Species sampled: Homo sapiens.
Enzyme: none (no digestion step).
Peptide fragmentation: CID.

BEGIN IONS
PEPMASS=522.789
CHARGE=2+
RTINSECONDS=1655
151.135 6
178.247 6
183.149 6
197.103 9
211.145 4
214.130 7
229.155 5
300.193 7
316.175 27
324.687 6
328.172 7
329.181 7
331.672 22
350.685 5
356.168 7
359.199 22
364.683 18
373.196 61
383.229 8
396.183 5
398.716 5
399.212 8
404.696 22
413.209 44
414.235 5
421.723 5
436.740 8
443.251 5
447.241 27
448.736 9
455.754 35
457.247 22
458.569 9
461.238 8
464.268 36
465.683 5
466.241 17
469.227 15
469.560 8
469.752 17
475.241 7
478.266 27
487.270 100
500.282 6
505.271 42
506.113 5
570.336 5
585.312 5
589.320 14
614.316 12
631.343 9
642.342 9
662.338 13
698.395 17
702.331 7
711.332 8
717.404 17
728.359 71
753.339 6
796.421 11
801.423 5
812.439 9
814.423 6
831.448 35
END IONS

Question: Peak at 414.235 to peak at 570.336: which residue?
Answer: Difference 156.101, in line with arginine (R) (residue mass 156.101).

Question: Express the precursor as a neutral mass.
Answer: From (m/z − 1.00728) × 2 we get 1043.563 Da.

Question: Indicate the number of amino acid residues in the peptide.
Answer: Its length is 9 residues.

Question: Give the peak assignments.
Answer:
- 300.19: y3+ +PLA
- 414.24: y4+ +N
- 570.34: y5+ +R
- 717.40: y6+ +F
- 831.45: y7+ +N
- 214.13: b2+ +GR
- 328.17: b3+ +N
- 475.24: b4+ +F
- 631.34: b5+ +R
- 316.18: b5++
- 373.20: b6++ +N
- 421.72: b7++ +P
- 478.27: b8++ +L
- 814.42: y7-NH3+
- 197.10: b2-NH3+
- 614.32: b5-NH3+
- 728.36: b6-NH3+
- 364.68: b6-NH3++
- 413.21: b7-NH3++
- 469.75: b8-NH3++
- 183.15: internal PL-CO
- 211.15: internal PL

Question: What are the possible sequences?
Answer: GRNFRNPLA (firm, 99%)